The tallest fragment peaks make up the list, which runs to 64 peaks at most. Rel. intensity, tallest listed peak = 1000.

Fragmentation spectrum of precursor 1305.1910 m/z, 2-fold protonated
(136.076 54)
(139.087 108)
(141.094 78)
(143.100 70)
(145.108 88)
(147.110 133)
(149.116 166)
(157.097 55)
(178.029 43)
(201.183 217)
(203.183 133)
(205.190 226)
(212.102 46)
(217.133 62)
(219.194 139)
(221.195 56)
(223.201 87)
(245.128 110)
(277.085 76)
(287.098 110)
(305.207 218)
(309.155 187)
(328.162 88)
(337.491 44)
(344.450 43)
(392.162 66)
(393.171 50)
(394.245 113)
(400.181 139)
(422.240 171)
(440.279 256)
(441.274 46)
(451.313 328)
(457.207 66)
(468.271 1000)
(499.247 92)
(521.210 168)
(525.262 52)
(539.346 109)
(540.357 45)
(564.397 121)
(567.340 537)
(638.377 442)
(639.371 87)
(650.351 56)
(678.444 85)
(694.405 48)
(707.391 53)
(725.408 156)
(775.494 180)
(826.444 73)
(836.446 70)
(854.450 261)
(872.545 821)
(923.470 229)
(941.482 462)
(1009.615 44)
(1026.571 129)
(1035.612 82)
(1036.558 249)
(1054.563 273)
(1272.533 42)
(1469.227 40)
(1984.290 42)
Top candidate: (itraq8)-YVASESLPFM(ox)EYPPNLK(itraq8)
Est. probability: 0.99
Chemical formula: C107[13C]14H185N25[15N]2O34S | Monoisotopic mass: 2608.3708 Da | Explained intensity: 67% | Bond coverage: 13 of 16 | Taxon: Phaeodactylum tricornutum | Measured neutral mass: 2608.367 Da | Stretches of unproven order: P8-E11
Explained peaks: 136.076 imm(Y); 212.102 int(PN); 217.133 int(PF-CO); 245.128 int(PF); 277.085 int(M(ox)E); 309.155 int(PPN); 392.162 int(PFM(ox)); 422.240 int(PPNL); 440.279 a1; 451.313 y1; 468.271 b1; 539.346 a2; 564.397 y2; 567.340 b2; 638.377 b3; 678.444 y3; 707.391 b4-H2O; 725.408 b4; 775.494 y4; 836.446 b5-H2O; 854.450 b5; 872.545 y5; 923.470 b6-H2O; 941.482 b6; 1026.571 a7; 1035.612 y6; 1036.558 b7-H2O; 1054.563 b7

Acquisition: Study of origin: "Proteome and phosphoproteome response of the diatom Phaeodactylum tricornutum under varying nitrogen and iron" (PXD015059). Source species: Phaeodactylum tricornutum. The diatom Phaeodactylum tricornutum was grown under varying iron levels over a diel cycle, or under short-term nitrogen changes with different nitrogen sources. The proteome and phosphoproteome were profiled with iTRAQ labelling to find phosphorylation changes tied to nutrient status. Conditions of this sample: material: cells. Protease used: trypsin. Acquisition instrument: LTQ Orbitrap Velos.